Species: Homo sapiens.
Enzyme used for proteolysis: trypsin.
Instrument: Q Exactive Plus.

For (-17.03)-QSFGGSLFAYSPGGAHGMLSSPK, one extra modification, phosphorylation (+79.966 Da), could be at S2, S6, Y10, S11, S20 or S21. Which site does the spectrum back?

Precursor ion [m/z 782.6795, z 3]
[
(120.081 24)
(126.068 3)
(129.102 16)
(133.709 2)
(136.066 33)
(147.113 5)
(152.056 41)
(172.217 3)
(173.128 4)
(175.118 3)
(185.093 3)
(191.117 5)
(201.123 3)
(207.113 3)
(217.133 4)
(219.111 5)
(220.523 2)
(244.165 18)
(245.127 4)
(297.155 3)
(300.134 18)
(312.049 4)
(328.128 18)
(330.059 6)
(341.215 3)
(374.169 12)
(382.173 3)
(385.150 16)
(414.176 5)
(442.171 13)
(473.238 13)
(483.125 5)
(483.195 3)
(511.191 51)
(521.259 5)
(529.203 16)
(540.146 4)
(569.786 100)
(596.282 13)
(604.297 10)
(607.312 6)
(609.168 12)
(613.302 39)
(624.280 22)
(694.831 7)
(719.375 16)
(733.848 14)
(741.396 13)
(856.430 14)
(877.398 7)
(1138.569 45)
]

Position of the modification: S2. Written out: (-17.03)-QS(+79.97)FGGSLFAYSPGGAHGMLSSPK. Judged by b4 at 483.125 and b5 at 540.146, the fit is to S2 and not to S6. Modification at S2 explains b4 at 483.125, b5 at 540.146 and y14^2+ at 694.831; modification at Y10 does not. The evidence from b4 at 483.125, y13^2+ at 613.302 and y14^2+ at 694.831 fits S2 and not S11.

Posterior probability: 99%
Peak annotations:
* 120.081 = imm(F)
* 129.102 = y1-H2O
* 147.113 = y1
* 173.128 = SL-CO internal
* 185.093 = SP internal
* 191.117 = FA-CO internal
* 201.123 = SL internal
* 219.111 = FA internal
* 244.165 = y2
* 328.128 = b3-H3PO4
* 382.173 = FAY internal
* 385.150 = b4-H3PO4
* 442.171 = b5-H3PO4
* 483.125 = b4
* 521.259 = y11^2+
* 529.203 = b6-H3PO4
* 540.146 = b5
* 569.786 = y12^2+
* 604.297 = y13-H2O^2+
* 609.168 = b6-H2O
* 613.302 = y13^2+
* 694.831 = y14^2+
* 719.375 = y7
* 856.430 = y8
* 1138.569 = y12